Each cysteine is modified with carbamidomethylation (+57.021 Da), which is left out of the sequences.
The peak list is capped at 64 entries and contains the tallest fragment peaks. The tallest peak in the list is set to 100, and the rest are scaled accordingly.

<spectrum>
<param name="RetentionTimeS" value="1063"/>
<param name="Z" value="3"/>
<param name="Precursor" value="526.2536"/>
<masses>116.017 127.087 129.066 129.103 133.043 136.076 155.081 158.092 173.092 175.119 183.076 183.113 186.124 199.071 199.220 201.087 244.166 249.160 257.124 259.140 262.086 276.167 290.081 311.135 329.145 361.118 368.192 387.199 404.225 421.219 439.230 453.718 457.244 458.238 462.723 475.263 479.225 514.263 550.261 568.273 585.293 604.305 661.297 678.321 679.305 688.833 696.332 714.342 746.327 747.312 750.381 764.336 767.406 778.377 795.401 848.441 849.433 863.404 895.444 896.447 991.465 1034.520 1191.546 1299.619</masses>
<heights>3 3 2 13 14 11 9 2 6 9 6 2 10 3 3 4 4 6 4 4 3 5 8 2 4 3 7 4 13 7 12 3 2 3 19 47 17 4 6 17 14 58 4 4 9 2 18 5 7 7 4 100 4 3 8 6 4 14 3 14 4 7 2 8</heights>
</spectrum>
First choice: EAGKAEQVCEAQTR
Assignment confidence: confident
Modifications: only the fixed ones | Molecular formula: C62H105N21O25S | Calculated mass: 1575.7311 Da | Matched intensity: 67% | Bonds covered: 11 of 13 | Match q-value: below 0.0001 | Residues whose order the peaks leave open: E1-A2, G3-K4
Ions assigned: 129.066 is int. AG; 133.043 is immonium C(cam); 158.092 is y1-NH3; 173.092 is a2; 175.119 is y1; 183.076 is b2-H2O; 186.124 is int. GK; 201.087 is b2; 259.140 is y2-NH3; 262.086 is int. CE-CO; 276.167 is y2; 290.081 is int. CE; 311.135 is int. AEQ-H2O; 329.145 is int. AEQ; 361.118 is int. CEA; 368.192 is b4-H2O; 387.199 is y3-NH3; 404.225 is y3; 439.230 is b5-H2O; 457.244 is b5; 458.238 is y4-NH3; 475.263 is y4; 568.273 is b6-H2O; 604.305 is y5; 688.833 is y12++; 696.332 is b7-H2O; 714.342 is b7; 746.327 is y6-H2O; 747.312 is y6-NH3; 764.336 is y6; 795.401 is b8-H2O; 863.404 is y7; 991.465 is y8; 1191.546 is y10

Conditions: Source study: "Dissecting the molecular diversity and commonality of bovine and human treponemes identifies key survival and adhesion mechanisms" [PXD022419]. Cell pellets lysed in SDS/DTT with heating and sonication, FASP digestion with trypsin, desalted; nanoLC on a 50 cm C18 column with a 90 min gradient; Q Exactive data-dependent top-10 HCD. Enzymatic digestion was performed using trypsin. The experiment used Q Exactive as its mass spectrometer.